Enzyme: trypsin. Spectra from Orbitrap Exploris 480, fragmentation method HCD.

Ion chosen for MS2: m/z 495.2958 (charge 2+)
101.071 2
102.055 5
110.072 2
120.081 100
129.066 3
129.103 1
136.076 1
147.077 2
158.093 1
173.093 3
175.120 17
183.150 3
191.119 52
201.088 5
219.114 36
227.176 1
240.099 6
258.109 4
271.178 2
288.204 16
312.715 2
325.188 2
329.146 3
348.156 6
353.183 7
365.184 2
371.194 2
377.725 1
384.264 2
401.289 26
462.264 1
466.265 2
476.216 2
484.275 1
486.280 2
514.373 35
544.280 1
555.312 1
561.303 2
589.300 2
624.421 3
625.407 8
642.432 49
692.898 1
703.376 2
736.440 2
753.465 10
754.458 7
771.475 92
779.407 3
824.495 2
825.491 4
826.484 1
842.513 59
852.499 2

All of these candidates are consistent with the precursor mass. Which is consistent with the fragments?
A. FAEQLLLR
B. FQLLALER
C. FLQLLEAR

Result: A, FAEQLLLR. Matched b and y fragment ions: 11 for A, 2 for B and 2 for C.

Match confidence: 99%
Fragment matches: imm. Q (101.071), imm. E (102.055), imm. F (120.081), y1-17 (158.093), int AE-28 (173.093), y1 (175.120), a2 (191.119), int AE (201.088), b2 (219.114), int LL (227.176), int EQ-18 (240.099), int EQ (258.109), y2-17 (271.178), y2 (288.204), int AEQ (329.146), b3 (348.156), int EQL-18 (353.183), int EQL (371.194), y6-17^2+ (377.725), y3-17 (384.264), y3 (401.289), b4 (476.216), int EQLL (484.275), y4 (514.373), a5 (561.303), b5 (589.300), y5-17 (625.407), y5 (642.432), y6-18 (753.465), y6 (771.475), y7-18 (824.495), y7-17 (825.491), y7 (842.513)